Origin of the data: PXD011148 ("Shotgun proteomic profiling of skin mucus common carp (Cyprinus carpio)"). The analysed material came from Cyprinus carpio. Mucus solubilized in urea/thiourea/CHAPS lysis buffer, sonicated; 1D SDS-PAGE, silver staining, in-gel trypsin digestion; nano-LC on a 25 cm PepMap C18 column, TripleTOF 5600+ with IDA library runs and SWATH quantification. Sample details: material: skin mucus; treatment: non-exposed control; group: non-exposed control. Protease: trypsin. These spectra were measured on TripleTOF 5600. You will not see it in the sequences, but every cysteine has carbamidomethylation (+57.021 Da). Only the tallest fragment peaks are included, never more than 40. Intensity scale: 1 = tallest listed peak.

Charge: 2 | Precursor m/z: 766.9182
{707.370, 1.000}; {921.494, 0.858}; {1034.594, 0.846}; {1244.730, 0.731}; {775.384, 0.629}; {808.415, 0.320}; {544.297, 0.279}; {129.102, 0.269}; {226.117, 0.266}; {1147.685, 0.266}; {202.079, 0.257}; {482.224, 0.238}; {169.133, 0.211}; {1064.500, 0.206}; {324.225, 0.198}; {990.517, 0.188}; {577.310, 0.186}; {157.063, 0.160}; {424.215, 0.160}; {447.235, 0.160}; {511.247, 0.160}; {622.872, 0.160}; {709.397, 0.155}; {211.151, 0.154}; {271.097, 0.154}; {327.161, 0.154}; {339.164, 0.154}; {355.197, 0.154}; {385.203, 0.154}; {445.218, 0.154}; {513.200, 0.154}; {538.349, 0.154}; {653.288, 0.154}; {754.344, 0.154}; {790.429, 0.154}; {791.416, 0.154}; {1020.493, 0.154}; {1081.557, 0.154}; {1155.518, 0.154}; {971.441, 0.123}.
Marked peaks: 129.102 is y1-18, 202.079 is b2, 324.225 is int PLI, 385.203 is int SSPL, 424.215 is y3, 482.224 is b5-17, 511.247 is y4, 622.872 is y11^2, 707.370 is y6, 808.415 is y7, 921.494 is y8, 1034.594 is y9, 1147.685 is y10, 1244.730 is y11
Leading candidate: NSSPLIITPVSYNK - high
Molecular formula: C69H113N17O22
Mass error: -1.8 ppm
Intensity explained: 54%
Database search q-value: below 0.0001
Order not shown by the fragments: N1-S2, P9-V10, Y12-K14